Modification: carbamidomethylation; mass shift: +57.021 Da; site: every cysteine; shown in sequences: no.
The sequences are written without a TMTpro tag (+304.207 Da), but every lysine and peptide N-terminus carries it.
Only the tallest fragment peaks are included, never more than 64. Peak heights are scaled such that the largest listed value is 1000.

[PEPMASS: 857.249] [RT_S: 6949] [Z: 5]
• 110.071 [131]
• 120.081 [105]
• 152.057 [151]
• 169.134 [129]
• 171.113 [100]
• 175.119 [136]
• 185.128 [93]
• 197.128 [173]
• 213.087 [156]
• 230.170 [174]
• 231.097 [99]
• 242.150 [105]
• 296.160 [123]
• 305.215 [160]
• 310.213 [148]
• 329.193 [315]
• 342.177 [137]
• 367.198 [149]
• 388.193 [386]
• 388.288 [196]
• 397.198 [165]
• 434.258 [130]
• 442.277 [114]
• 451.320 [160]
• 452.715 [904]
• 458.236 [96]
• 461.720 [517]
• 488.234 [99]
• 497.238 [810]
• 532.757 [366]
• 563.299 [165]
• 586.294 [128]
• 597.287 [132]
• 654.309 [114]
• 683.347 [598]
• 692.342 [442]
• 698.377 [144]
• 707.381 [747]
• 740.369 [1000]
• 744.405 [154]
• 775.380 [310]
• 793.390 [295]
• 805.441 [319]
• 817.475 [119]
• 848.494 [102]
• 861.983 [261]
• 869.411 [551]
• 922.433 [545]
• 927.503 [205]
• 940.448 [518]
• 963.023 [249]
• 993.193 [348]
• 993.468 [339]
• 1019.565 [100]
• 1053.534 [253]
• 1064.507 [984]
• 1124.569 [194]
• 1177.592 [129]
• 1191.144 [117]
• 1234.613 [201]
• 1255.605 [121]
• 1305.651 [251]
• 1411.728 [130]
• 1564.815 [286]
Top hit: EEETEAAIGAPPTATEGPETKPVLMALAEGPGAEGPR (0.99)
Modifications: only the fixed ones | Molecular formula: C173[13C]14H303N43[15N]4O64S | Theoretical neutral mass: 4281.1972 Da | Intensity explained: 63% | Bonds covered: 23 of 36 | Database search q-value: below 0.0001 | Protein match: Transcription intermediary factor 1-beta (TRIM28, Q13263) | Species: Homo sapiens | Residues the ladder does not order: P11-E16, G17-K21, P22-L24, G32-A33, G35-P36
Fragment assignments:
mz,ion
169.134,int(PV-CO)
171.113,int(IG)
175.119,y1
185.128,int(AI)
197.128,int(PV)
213.087,int(ET-H2O)
231.097,int(ET)
242.150,int(AIG)
296.160,int(PPT)
305.215,whole tag
310.213,int(PVL)
329.193,y3
342.177,y7++
367.198,int(APPT)
434.258,b1
458.236,y4
461.720,y10-H2O++
563.299,b2
586.294,y6
597.287,int(PPTATE)
683.347,y7
692.342,b3
740.369,y8
775.380,b4-H2O
793.390,b4
869.411,y9
922.433,b5
940.448,y10
993.193,y27+++
993.468,b6
1053.534,y11
1064.507,b7
1124.569,y12
1177.592,b8
1191.144,y21++
1234.613,b9
1255.605,y13
1305.651,b10
1564.815,y16

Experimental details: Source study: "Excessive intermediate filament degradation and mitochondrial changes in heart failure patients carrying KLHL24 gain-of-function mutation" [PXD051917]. The sample was prepared from Homo sapiens. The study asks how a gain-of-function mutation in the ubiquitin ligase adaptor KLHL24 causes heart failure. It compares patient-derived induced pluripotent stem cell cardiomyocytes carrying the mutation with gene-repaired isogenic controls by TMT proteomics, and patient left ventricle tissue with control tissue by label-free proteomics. The enzyme used for digestion was trypsin. Measured on Orbitrap Exploris 480 (HCD).